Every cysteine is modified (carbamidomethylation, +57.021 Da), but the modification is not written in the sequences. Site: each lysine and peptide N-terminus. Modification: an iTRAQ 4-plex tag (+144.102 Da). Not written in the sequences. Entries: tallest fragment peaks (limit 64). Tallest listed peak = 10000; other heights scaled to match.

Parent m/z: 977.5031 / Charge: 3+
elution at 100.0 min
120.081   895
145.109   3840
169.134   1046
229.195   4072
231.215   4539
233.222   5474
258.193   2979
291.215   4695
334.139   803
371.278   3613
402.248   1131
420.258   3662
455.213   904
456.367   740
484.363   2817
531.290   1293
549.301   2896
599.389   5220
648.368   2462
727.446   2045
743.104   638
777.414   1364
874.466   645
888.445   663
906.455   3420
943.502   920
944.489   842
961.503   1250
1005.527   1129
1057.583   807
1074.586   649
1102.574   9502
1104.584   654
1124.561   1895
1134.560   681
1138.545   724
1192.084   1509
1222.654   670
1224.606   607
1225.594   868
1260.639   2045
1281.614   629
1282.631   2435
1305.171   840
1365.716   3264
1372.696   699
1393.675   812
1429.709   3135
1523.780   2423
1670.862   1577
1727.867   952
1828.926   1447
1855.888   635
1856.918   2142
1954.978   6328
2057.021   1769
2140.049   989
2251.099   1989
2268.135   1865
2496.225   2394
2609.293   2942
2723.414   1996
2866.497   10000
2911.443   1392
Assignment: ILIDQM[+15.9949]SIFADLQGTPVEEVEEK with a sodium ion in place of a proton (+21.982 Da) (unlocalised)
Posterior probability: 0.90
Not ruled out: none close
Protein match: DNA-directed RNA polymerase subunit alpha (rpoA, Q5F5V2); Location: 222-244; Organism: Neisseria gonorrhoeae; Observed mass: 2929.487 Da
Identified fragments: 1102.574: y8, 599.389: b4, 291.215: y1, 145.109: cleaved tag, 420.258: y2, 371.278: b2, 906.455: y6, 1365.716: b11-CH4SO, 1429.709: b11, 258.193: b1, 2609.293: y22-CH4SO, 549.301: y3, 484.363: b3, 648.368: y4, 2496.225: y21-CH4SO, 1856.918: y15, 727.446: b5, 1260.639: y10, 2057.021: y17, 1670.862: b13, 1828.926: b15, 777.414: y5, 531.290: y3-H2O, 402.248: y2-H2O, 1005.527: y7, 2140.049: y18-CH4SO, 1727.867: b14, 943.502: b7-H2O, 455.213: PVEE internal, 120.081: immonium F, 944.489: b7-NH3, 1057.583: b8-NH3, 456.367: a3, 888.445: y6-H2O

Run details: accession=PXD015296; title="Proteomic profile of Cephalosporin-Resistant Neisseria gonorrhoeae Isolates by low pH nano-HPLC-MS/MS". Sampled organism(s): Neisseria gonorrhoeae. Enzymatic digestion was performed using trypsin. Acquisition instrument: Q Exactive.